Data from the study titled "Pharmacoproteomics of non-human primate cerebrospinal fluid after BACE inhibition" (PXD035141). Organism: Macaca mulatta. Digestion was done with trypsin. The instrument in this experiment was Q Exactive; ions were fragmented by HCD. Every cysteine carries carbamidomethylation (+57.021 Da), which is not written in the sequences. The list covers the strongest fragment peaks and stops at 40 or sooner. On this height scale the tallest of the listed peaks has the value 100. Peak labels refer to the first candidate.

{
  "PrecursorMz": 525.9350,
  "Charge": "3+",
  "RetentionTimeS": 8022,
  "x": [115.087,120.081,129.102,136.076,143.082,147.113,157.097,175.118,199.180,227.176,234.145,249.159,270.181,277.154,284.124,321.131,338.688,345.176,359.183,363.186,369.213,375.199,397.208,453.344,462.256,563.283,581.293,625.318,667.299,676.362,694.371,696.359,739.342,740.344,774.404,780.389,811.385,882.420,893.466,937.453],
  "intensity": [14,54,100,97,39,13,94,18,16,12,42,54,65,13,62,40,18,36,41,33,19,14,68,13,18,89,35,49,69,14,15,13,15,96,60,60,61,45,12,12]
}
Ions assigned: 147.113 -> y1+; 234.145 -> y2+; 363.186 -> y3+; 462.256 -> y4+; 625.318 -> y5+; 740.344 -> y6+; 811.385 -> y7+; 882.420 -> y8+; 284.124 -> b3+; 397.208 -> b4+; 581.293 -> b6+; 694.371 -> b7+; 129.102 -> y1-H2O+; 345.176 -> y3-H2O+; 563.283 -> b6-H2O+; 676.362 -> b7-H2O+; 369.213 -> a4+; 115.087 -> int(AA-CO); 143.082 -> int(AA); 136.076 -> immonium Y
Top hit: PADLPSLAADYVESK
Certainty: 99%
Modified residues: none
Calculated monoisotopic mass: 1574.7828 Da
Matched intensity: 58%
Backbone bonds with an ion: 11 of 14
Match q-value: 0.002
Neutral mass: 1574.783 Da
Order not shown by the fragments: P1-D3, P5-S6